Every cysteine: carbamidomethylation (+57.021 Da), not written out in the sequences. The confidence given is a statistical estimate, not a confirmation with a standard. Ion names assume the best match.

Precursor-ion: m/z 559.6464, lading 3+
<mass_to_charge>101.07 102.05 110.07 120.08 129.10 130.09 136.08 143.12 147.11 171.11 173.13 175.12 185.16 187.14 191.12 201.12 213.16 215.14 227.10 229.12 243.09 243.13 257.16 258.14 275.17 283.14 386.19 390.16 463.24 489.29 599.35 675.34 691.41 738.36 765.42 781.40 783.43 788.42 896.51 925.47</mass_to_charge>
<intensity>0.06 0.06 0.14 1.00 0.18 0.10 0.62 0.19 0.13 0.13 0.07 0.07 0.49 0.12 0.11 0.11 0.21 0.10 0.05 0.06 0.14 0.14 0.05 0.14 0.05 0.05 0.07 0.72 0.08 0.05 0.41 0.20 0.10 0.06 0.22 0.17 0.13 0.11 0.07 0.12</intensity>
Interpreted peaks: y1 +K 147.11, y2 +Q 275.17, y4 +TI 489.29, y6 +YE 781.40, b2 +TL 215.14, b5 +RLD 599.35, b7 +PS 783.43, b8 +I 896.51, y1-H2O 129.10, y1-NH3 130.09, y2-H2O 257.16, y2-NH3 258.14, b7-H2O 765.42, a2 187.14, Imm-Q 101.07, Imm-E 102.05, Imm-Y 136.08
Suggested sequence: TLRLDPSIYETIQK
Probability: 0.90
Precursor mass error: +1.7 ppm
Share of listed intensity explained: 38%
Backbone bonds with an ion: 7 of 13
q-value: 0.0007
Residues whose order the peaks leave open: T1-L2, R3-D5, P6-S7, Y9-E10, T11-I12

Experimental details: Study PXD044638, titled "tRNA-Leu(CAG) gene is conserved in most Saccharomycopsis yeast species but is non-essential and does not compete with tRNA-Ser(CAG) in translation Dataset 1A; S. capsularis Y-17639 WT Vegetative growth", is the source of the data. The sample was obtained from Saccharomycopsis capsularis. Experimental condition: strain: NRRL Y-17639; genotype: wild type; material: cells; medium: YPD agar; time: vegetative growth, 3 days. Peptides were produced with trypsin as the protease. MS/MS acquired on Q Exactive. Fragment peaks have been charge-reduced to 1+ wherever their charge could be determined.